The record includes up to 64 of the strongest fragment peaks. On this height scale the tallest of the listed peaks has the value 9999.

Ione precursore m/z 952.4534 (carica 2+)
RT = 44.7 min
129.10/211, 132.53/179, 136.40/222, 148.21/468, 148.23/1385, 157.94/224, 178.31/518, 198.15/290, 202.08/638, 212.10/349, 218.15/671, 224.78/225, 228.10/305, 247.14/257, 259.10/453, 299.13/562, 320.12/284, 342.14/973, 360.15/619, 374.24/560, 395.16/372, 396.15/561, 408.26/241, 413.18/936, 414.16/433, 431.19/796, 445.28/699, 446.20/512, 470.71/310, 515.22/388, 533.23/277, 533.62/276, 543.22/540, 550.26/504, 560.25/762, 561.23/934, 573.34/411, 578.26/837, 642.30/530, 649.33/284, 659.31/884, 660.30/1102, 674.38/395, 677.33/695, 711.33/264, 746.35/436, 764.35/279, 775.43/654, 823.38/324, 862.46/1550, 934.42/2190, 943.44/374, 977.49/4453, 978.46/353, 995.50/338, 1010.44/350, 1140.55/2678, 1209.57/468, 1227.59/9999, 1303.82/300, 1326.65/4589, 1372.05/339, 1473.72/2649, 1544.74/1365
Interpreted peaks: 218.15 is y2 | 374.24 is y4 | 445.28 is y5 | 573.34 is y6 | 674.38 is y7 | 775.43 is y8 | 862.46 is y9 | 977.49 is y10 | 1140.55 is y11 | 1227.59 is y12 | 1326.65 is y13 | 1473.72 is y14 | 202.08 is b2 | 259.10 is b3 | 360.15 is b4 | 431.19 is b5 | 578.26 is b6 | 677.33 is b7 | 764.35 is b8 | 129.10 is y1-H2O | 1209.57 is y12-H2O | 342.14 is b4-H2O | 413.18 is b5-H2O | 414.16 is b5-NH3 | 560.25 is b6-H2O | 561.23 is b6-NH3 | 659.31 is b7-H2O | 660.30 is b7-NH3 | 746.35 is b8-H2O | 550.26 is a6 | 649.33 is a7 | 247.14 is int. FV
Proposed peptide: NSGTAFVSYDSTTQAGVAK (secure)
Modifications: none
Elemental formula: C81H126N22O31
Calculated monoisotopic mass: 1902.8959 Da
Intensity explained: 73%
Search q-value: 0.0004
Measured neutral mass: 1902.892 Da
Stretches of unproven order: N1-S2, G16-V17, A18-K19

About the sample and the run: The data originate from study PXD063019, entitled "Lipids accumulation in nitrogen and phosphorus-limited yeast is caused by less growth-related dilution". Organisms in this study: Yarrowia lipolytica and Rhodotorula toruloides. Sample details: strain: IFO0880; material: cells; method: label-free data-dependent acquisition, Orbitrap Fusion Lumos. Enzyme: trypsin. Acquired with HCD fragmentation.